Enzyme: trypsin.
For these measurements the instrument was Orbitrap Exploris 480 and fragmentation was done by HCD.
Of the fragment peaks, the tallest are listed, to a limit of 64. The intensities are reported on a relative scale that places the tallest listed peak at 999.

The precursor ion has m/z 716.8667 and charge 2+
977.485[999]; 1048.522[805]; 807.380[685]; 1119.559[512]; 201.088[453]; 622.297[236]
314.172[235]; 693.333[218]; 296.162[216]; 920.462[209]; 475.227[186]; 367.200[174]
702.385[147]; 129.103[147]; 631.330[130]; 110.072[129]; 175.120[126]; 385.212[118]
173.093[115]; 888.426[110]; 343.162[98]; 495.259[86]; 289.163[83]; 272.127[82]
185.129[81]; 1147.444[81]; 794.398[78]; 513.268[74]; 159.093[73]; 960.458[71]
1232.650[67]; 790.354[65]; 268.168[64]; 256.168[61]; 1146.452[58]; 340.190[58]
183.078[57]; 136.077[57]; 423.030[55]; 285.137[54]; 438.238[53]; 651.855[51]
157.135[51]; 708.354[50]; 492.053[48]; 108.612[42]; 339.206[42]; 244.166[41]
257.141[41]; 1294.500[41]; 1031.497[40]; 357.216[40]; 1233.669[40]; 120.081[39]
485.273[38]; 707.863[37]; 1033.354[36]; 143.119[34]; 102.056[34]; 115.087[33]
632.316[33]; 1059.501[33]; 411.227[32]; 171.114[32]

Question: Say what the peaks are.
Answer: 175.120 (y1), 289.163 (y2), 475.227 (y4), 622.297 (y5), 693.333 (y6), 807.380 (y7), 920.462 (y8), 977.485 (y9), 1048.522 (y10), 1119.559 (y11), 1232.650 (y12), 201.088 (b2), 314.172 (b3), 385.212 (b4), 513.268 (b6), 790.354 (y7-NH3), 960.458 (y9-NH3), 1031.497 (y10-NH3), 183.078 (b2-H2O), 296.162 (b3-H2O), 367.200 (b4-H2O), 438.238 (b5-H2O), 495.259 (b6-H2O), 102.056 (a1), 173.093 (a2), 357.216 (a4), 485.273 (a6), 707.863 (precursor-H2O^2), 708.354 (precursor-NH3^2), 143.119 (internal GI-CO), 157.135 (internal AL-CO), 171.114 (internal GI), 185.129 (internal AL), 256.168 (internal ALA), 120.081 (imm F)

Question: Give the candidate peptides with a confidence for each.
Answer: EALAAGINAFGENR
Reliability: 99%
Lower-ranked matches: none found

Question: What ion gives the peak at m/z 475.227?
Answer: The signal at m/z 475.227 corresponds to y4, namely the last 4 residues (GENR), charge 1+.